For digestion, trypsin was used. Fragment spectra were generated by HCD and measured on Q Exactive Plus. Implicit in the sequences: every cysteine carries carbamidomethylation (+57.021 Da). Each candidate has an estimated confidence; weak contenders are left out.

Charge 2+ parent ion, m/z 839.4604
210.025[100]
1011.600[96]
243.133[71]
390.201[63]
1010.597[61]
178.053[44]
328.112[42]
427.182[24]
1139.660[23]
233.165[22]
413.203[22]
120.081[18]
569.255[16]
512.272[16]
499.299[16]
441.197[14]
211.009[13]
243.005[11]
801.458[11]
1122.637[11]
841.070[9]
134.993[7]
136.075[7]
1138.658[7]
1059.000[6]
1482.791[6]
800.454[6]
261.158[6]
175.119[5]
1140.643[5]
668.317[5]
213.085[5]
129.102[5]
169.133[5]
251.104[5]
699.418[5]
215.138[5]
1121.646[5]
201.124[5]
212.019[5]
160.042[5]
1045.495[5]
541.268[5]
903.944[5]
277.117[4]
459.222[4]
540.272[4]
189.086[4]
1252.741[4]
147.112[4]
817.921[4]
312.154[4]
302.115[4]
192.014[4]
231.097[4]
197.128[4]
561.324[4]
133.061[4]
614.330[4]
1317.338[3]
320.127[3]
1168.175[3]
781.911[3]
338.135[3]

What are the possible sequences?
VPDDIQPITSLPGVAR, confident

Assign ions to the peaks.
1010.60 y10; 427.18 b4; 512.27 a5; 499.30 y5; 1138.66 y11; 800.45 y8; 175.12 y1; 668.32 b6; 169.13 a2; 699.42 y7; 1121.65 y11-NH3; 540.27 b5; 312.15 b3; 197.13 b2; 561.32 y11-NH3²⁺

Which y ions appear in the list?
y1, y5, y7, y8, y10 and y11.

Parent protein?
Delta-aminolevulinic acid dehydratase (ALAD, P13716), residues 40 to 55.

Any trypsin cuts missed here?
None present.